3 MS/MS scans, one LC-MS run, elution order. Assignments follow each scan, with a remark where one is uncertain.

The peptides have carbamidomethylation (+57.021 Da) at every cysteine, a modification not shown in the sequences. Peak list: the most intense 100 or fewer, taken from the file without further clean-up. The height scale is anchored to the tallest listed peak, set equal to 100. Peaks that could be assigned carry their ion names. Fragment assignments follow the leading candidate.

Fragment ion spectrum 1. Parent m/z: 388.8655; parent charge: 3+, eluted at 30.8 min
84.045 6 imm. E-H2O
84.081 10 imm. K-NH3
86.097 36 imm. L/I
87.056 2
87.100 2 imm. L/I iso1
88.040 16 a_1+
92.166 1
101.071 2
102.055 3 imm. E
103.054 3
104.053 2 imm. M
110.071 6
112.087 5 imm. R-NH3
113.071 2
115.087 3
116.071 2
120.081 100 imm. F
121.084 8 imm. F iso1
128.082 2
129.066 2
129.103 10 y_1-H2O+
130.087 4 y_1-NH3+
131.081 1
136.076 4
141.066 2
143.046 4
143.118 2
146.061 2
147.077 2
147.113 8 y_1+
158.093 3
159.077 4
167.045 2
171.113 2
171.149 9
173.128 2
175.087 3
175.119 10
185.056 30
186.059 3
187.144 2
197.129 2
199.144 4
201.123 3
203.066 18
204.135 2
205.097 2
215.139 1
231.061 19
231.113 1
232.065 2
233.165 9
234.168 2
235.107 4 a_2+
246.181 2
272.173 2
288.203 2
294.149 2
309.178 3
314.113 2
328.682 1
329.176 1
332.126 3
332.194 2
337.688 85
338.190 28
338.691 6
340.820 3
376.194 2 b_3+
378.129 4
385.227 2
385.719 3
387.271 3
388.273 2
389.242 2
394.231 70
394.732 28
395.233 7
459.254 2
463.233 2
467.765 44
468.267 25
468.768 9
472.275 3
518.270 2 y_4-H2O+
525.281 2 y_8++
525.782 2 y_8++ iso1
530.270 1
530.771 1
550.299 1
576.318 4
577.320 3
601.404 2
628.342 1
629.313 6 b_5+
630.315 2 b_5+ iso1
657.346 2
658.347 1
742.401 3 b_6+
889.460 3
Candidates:
1) DFIRN(-17.03)LM(+15.99)EK (45%)
Measured neutral mass: 1163.575 Da

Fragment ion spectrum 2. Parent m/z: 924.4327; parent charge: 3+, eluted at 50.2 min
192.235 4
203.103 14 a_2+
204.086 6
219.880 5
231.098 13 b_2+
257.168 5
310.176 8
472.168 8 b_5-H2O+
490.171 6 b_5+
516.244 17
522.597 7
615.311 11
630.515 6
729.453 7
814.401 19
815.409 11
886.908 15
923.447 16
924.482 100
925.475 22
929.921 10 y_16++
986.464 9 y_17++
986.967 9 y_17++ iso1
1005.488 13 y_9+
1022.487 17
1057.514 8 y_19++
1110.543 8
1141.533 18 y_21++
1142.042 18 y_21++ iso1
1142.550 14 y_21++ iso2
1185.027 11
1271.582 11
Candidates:
1) TEGDSPAAALSPQM(+15.99)HQEPVQQDFSGK (35%)
Measured neutral mass: 2770.276 Da

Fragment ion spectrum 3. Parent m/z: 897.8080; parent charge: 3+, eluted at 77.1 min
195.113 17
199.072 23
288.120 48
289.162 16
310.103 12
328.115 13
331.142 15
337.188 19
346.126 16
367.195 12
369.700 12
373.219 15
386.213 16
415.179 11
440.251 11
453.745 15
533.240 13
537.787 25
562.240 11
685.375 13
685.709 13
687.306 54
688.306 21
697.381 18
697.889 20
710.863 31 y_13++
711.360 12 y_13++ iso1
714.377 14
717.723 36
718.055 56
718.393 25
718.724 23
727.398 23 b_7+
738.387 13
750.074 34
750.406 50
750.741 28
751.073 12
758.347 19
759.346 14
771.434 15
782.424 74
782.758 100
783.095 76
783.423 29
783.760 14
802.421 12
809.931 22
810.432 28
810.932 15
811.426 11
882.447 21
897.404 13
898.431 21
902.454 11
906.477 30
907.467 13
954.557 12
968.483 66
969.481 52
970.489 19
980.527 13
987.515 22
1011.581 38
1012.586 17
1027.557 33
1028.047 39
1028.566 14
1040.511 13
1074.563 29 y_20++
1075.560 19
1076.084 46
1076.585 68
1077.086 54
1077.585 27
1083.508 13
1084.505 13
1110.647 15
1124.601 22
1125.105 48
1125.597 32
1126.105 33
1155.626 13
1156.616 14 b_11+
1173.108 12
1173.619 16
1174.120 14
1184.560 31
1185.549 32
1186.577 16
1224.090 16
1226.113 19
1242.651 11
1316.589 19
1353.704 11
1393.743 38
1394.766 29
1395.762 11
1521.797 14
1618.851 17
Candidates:
1) LEGELKGSKVDIDTPQVDVHGPDLK at M+2 (25%)
2) VQTATSANTLWKTNSVGVDGISRQR at M+2 (10%)
The evidence is split between these peptides.
Measured neutral mass: 2690.402 Da (M+2 peak)

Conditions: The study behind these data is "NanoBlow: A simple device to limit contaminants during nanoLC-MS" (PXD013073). Sample species: Mus musculus. Conditions of this sample: material: brain tryptic digest; dose: 100 ng peptide injected. Protease for the digest: trypsin. Mass spectrometer: Q Exactive. Fragmentation method: HCD.